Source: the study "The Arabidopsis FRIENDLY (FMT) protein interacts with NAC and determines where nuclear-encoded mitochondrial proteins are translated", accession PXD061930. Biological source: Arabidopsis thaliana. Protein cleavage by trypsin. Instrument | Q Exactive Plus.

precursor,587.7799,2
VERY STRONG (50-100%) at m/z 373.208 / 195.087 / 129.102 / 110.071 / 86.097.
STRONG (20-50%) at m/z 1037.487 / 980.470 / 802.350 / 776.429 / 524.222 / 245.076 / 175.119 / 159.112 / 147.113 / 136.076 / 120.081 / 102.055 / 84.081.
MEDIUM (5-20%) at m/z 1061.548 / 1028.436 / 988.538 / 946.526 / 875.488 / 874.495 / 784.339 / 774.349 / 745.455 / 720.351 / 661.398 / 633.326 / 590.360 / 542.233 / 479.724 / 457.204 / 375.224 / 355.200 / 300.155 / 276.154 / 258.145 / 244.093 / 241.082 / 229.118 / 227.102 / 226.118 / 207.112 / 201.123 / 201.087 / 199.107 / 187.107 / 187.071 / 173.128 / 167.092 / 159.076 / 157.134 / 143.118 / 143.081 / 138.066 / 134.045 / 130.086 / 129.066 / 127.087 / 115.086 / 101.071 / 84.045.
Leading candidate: HGPYSPYPEK (0.99)
Monoisotopic mass: 1173.5455 Da; Mass error: -0.2 ppm; Matched intensity: 57%; Backbone bonds with an ion: 7 of 9; Neutral mass: 1173.545 Da; Stretches of unproven order: P3-Y4, P6-Y7
What each peak is:
84.045 immonium E-18
84.081 immonium K-17
102.055 immonium E
110.071 immonium H
129.102 y1-18
130.086 y1-17
136.076 immonium Y
147.113 y1
167.092 a2
195.087 b2
199.107 PE-28 internal
227.102 PE internal
258.145 y2-18
276.154 y2
355.200 y3-18
373.208 y3
524.222 b5-18
542.233 b5
633.326 y5
720.351 y6
784.339 b7-18
802.350 b7
980.470 y8
1028.436 b9
1037.487 y9
Further peaks fit a co-eluting peptide: IDAVDASTVKR [z=2] - y1 175.119, b2 229.118, b3 300.155, y5 590.360, y6 661.398, y7 776.429, y8 875.488, y9 946.526